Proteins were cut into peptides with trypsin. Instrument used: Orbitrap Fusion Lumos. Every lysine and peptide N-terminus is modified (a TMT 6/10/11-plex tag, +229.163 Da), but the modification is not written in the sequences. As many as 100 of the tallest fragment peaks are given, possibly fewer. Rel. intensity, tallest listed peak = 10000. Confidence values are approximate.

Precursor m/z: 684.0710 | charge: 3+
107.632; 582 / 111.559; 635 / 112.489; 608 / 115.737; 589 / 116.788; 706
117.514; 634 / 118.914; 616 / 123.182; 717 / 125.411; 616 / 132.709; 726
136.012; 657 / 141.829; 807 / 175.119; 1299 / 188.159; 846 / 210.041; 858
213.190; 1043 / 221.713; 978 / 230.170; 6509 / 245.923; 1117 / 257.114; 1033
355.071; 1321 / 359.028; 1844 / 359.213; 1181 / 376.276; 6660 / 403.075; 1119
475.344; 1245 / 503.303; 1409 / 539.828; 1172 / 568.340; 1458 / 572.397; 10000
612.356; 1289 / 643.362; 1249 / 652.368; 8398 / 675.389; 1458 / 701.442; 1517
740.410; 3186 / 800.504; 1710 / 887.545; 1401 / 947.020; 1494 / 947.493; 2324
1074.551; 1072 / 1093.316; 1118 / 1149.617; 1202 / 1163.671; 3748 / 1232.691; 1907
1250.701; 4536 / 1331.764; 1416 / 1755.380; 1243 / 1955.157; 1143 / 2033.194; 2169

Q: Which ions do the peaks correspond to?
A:
y(1) +K: 376.28
y(2) +V: 475.34
y(3) +P: 572.40
y(4) +E: 701.44
y(5) +V: 800.50
y(6) +S: 887.55
b(5)²⁺: 503.30
b(7) +GT: 1163.67
b(8) +S: 1250.70
b(9)²⁺ +V: 675.39
b(8)-H2O: 1232.69
b(9)-H2O: 1331.76
whole tag: 230.17

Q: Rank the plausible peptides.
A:
#1 KETTSGTSVEPVK | 98%

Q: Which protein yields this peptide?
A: Cyclin-dependent kinase 12 (CDK12, A0A8P0SKJ0), residues 1068 to 1080; the same sequence is also encoded elsewhere (other genes: 4).

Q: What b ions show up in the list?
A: b5, b7, b8 and b9.

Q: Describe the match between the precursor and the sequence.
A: Error in ppm: -0.7 (calculated m/z 684.0715).

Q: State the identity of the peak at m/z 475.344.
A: That's y(2) at m/z 475.344, in other words the last 2 residues (VK), charge 1+.